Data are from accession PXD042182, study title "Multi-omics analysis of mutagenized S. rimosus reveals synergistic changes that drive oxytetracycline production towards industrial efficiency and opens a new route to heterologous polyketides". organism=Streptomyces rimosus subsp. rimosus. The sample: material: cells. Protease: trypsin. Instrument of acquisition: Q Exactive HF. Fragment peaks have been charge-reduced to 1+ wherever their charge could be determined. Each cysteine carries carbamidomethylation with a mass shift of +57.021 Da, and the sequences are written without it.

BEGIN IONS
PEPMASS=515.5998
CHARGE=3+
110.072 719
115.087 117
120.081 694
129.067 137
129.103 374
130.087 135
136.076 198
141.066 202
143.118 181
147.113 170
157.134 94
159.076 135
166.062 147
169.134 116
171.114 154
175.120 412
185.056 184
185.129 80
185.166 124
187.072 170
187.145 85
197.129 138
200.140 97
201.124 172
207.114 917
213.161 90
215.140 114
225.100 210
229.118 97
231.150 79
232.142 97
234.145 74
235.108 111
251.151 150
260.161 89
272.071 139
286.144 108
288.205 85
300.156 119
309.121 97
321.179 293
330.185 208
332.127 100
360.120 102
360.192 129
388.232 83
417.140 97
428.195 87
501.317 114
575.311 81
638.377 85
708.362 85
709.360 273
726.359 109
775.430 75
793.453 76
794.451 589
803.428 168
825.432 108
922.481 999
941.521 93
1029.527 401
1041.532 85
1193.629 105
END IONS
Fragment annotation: y1 at 175.120, y6 at 726.359, y7 at 825.432, y8 at 922.481, b2 at 187.072, b3 at 300.156, y9-H2O at 1041.532, a2 at 159.076, H immonium at 110.072, F immonium at 120.081
Interpretation: ADLVSHPVEAFGFR
Match confidence: 90%
Modified residues: none | Monoisotopic mass: 1543.7783 Da | Matched intensity: 29% | Cleavages seen: 6 of 13 | Precursor neutral mass: 1543.778 Da | Order taken from the database: A1-D2, V4-H6, E9-F13